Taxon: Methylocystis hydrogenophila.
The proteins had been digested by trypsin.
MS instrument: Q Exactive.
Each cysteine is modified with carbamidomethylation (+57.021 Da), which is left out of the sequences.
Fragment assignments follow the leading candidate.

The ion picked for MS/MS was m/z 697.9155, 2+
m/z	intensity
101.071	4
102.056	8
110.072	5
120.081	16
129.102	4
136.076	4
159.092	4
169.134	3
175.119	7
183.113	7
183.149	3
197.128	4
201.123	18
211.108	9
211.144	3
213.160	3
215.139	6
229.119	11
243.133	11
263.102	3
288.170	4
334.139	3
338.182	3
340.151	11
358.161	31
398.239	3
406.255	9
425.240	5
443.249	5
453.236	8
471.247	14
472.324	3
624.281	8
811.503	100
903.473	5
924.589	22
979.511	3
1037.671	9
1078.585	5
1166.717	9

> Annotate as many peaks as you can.
102.056 -> a1 | 175.119 -> y1 | 183.149 -> internal-IP-CO | 201.123 -> a2 | 211.108 -> b2-H2O | 211.144 -> internal-IP | 215.139 -> internal-EI-CO | 229.119 -> b2 | 243.133 -> internal-EI | 340.151 -> b3-H2O | 358.161 -> b3 | 406.255 -> y7++ | 443.249 -> a4 | 453.236 -> b4-H2O | 471.247 -> b4 | 472.324 -> y4 | 811.503 -> y7 | 924.589 -> y8 | 1037.671 -> y9 | 1166.717 -> y10

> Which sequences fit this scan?
EVEIIPLEVVVR (very high, 99%)

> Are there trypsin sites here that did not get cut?
No.